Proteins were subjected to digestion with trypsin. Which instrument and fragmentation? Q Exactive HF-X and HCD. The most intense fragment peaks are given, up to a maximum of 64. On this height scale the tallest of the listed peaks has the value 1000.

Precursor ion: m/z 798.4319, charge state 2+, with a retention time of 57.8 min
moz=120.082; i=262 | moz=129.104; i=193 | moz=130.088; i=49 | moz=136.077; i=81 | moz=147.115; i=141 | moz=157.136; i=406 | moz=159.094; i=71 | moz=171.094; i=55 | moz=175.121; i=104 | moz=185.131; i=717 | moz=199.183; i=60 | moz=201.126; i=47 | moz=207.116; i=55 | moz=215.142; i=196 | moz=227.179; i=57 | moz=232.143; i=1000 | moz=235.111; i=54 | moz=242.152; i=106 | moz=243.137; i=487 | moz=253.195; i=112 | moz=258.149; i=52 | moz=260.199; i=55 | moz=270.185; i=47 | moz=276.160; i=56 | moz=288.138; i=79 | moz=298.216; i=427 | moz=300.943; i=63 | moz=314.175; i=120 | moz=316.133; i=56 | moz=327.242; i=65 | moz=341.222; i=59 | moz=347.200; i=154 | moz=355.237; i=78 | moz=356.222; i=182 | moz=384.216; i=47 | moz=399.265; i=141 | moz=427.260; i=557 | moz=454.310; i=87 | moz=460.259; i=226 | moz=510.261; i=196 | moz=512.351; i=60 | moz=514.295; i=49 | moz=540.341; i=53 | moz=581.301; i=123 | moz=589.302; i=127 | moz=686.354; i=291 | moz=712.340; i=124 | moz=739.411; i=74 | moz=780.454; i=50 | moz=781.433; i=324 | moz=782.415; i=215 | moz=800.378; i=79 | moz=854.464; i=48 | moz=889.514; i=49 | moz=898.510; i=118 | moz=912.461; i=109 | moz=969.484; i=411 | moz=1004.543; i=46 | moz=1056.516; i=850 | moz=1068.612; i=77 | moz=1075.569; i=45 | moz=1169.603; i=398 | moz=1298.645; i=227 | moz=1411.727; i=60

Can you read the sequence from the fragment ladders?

The precursor at m/z 798.4319, charge 2+, has a neutral mass of 1594.849 Da.

y series, C-terminal residue first, counted from water plus a proton (19.018):
y1 147.115: +128.097 = K
y2 276.160: +129.045 = E
y3 347.200: +71.040 = A
y4 510.261: +163.061 = Y
y5 581.301: +71.040 = A
y6 712.340: +131.039 = M
y8 912.461: +200.121 = a gap (could be L/I + S, or T + V, in either order)
y9 969.484: +57.023 = G
y10 1056.516: +87.032 = S
y11 1169.603: +113.087 = L/I
y12 1298.645: +129.042 = E
y13 1411.727: +113.082 = L/I
Step from the final y ion to the whole peptide (MH+): 184.13 = a gap (could be A + L/I, in either order)

b series, read from the N-terminus, starting from a proton (1.007):
b2 185.131: +184.124 = a gap (could be A + L/I, in either order)
b3 298.216: +113.085 = L/I
b4 427.260: +129.044 = E
b5 540.341: +113.081 = L/I

That gives [gap 184.124]LELSG[gap 200.121]MAYAEK; these steps do not settle the rest. Mass does not tell L from I, so L stands for either.

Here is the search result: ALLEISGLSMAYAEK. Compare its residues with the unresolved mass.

The gap of 184.124 is AL, calculated 184.121.
The gap of 200.121 is LS, calculated 200.116.
The whole peptide comes to 1594.828 Da, against 1594.849 measured.

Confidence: 0.99
Fragment ions: 1056.516: y10, 185.131: b2, 427.260: b4, 243.137: int LE, 298.216: b3, 969.484: y9, 157.136: a2, 1169.603: y11, 1298.645: y12, 215.142: int LE-CO, 510.261: y4, 129.104: y1-H2O, 356.222: int LLE, 347.200: y3, 399.265: a4, 147.115: y1, 712.340: y6, 581.301: y5, 912.461: y8, 136.077: immonium Y, 512.351: a5, 1411.727: y13, 199.183: int LL-CO, 227.179: int LL, 276.160: y2, 207.116: int AY-CO, 235.111: int AY, 540.341: b5, 258.149: y2-H2O, 130.088: y1-NH3, 201.126: int IS